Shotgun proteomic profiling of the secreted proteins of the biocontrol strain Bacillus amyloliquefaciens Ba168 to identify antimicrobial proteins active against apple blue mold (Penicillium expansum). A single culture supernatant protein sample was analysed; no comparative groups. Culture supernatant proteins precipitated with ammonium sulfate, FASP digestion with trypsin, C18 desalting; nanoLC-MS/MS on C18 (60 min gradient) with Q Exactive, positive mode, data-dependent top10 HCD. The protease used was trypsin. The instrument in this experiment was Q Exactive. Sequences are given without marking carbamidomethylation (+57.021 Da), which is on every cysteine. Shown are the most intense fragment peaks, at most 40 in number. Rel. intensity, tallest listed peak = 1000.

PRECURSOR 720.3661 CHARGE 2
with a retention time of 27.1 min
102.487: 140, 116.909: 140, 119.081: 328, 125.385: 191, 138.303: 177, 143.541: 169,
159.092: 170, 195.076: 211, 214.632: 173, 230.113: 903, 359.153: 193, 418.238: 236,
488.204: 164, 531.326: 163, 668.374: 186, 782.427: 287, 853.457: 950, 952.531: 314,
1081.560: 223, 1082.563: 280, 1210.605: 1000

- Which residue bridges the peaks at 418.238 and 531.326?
  The gap comes to 113.088. The residue that fits is leucine or isoleucine (L/I), residue mass 113.084.

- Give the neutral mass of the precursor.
  First m/z − 1.00728, then × 2: 1438.718 Da.

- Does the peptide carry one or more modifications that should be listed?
  None.

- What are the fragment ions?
  418.238 y4, 531.326 y5 +I, 668.374 y6 +H, 782.427 y7 +N, 853.457 y8 +A, 952.531 y9 +V, 1081.560 y10 +E, 1210.605 y11 +E, 230.113 b2 +TQ, 359.153 b3 +E, 488.204 b4 +E, 1082.563 y10 isotope

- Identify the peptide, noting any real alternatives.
  TQEEVANHIGVSR, 0.99

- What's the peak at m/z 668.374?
  The annotation at m/z 668.374 is y6, which stands for the last 6 residues (HIGVSR), charge 1+.

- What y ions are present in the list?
  y4, y5, y6, y7, y8, y9, y10 and y11.